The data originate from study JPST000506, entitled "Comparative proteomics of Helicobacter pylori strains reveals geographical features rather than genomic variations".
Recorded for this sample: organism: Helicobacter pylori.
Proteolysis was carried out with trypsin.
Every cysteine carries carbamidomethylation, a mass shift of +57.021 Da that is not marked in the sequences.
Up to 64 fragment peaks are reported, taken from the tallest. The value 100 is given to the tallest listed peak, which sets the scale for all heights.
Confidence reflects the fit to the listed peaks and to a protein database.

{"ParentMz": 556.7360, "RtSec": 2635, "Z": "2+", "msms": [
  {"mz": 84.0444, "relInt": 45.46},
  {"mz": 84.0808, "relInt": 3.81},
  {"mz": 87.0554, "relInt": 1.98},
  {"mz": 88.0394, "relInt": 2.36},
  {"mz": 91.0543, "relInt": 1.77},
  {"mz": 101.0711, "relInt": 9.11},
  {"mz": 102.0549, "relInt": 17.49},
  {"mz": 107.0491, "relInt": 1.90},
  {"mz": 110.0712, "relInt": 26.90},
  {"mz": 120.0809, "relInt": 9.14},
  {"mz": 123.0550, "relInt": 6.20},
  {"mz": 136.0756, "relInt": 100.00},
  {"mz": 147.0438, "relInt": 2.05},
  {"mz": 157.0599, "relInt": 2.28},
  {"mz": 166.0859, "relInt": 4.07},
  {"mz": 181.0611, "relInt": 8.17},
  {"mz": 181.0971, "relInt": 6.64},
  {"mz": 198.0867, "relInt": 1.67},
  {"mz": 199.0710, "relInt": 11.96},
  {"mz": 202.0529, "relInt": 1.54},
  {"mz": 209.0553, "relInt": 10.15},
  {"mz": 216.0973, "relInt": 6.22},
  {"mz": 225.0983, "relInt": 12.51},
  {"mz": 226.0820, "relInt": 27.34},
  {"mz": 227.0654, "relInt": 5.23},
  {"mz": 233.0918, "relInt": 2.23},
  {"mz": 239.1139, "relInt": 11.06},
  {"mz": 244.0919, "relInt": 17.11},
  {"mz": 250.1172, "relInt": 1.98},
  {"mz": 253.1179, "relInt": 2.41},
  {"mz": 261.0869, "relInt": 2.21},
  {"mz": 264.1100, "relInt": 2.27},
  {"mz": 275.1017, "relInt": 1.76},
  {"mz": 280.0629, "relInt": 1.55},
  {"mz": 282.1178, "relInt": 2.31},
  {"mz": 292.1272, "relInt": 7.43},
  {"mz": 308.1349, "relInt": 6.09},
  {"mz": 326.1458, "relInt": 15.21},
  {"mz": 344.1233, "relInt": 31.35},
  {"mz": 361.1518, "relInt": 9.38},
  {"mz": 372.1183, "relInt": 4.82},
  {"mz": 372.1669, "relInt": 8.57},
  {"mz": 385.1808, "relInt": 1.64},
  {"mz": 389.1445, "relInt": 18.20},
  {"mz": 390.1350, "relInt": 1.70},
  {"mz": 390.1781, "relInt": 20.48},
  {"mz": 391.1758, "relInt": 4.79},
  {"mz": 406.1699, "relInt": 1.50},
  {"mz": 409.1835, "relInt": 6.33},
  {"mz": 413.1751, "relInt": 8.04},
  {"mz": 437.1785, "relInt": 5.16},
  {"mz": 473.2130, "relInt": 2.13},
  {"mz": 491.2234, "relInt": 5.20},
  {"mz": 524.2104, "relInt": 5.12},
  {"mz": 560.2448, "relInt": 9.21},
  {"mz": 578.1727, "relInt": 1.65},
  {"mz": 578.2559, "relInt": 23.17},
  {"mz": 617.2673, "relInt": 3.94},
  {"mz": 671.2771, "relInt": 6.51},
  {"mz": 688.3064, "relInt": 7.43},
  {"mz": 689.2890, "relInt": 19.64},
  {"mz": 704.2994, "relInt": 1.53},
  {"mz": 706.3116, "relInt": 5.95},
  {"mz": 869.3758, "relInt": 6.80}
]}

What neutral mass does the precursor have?
It comes to 1111.457 Da, via (m/z − 1.00728) × 2.

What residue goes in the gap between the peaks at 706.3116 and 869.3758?
Gap 163.0642: tyrosine (Y), residue mass 163.0633.

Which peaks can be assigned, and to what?
y1 +F (166.09), y2 +S (253.12), y3 +H (390.18), y4 +T (491.22), y5 +S (578.26), y6 +Q (706.31), y7 +Y (869.38), b2 +EN (244.09), y3-H2O (372.17), y4-H2O (473.21), y5-H2O (560.24), y6-H2O (688.31), y6-NH3 (689.29), b2-H2O (226.08), b2-NH3 (227.07), b3-H2O (389.14), a1 (102.05), a2 (216.10), internal HS (225.10), internal TH (239.11), internal YQ (292.13), internal STH-H2O (308.13), internal STH (326.15), internal NYQ (406.17), internal STHS (413.18), imm. E-H2O (84.04), imm. N (87.06), imm. Q (101.07), imm. H (110.07), imm. F (120.08), imm. Y (136.08)

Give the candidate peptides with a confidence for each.
1. ENYQSTHSF (almost certain)

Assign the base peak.
m/z 136.0756 = imm. Y; the immonium ion of tyrosine.

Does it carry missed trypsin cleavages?
No.